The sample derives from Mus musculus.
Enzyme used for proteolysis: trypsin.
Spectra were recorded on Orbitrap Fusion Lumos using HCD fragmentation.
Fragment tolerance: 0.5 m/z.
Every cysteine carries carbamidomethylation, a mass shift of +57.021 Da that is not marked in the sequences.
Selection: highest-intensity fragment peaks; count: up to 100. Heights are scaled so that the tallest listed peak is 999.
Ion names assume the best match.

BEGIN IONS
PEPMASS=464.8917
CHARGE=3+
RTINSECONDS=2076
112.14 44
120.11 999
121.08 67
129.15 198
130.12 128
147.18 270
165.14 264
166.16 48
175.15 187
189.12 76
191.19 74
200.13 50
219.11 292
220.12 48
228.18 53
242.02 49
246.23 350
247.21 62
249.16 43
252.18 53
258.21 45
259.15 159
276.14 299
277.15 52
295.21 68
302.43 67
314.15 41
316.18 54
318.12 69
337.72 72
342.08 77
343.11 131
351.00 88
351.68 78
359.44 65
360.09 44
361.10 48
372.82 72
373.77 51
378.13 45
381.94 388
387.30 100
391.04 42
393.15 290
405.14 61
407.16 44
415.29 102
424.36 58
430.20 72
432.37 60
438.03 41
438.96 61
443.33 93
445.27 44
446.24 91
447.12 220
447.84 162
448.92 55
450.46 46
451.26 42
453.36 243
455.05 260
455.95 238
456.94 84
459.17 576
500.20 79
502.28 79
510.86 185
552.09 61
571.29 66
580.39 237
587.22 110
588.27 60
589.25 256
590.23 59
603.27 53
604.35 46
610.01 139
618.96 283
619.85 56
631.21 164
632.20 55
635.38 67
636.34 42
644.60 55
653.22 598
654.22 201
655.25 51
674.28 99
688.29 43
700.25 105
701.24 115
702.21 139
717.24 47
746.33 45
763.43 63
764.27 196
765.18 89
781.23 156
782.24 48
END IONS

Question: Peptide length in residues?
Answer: It contains 11 residues.

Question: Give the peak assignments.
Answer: 653.22: y10^2; 459.17: precursor-H2O^3; 381.94: y6^2; 393.15: y9^3; 589.25: y9^2; 175.15: y1; 510.86: y8^2; 631.21: b5; 259.15: y3^2; 610.01: b10^2; 702.21: b6; 587.22: y4-NH3; 446.24: y7^2; 189.12: a2; 632.20: b5 M+1

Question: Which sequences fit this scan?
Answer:
  SEREEASSWRR, 0.99

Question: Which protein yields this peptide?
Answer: Eukaryotic translation initiation factor 3 subunit A (Eif3a, P23116), residues 1266 to 1276.

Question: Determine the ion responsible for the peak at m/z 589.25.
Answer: For m/z 589.25, the assignment is y9^2: the last 9 residues (REEASSWRR), charge 2+.

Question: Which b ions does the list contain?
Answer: b5, b6 and b10.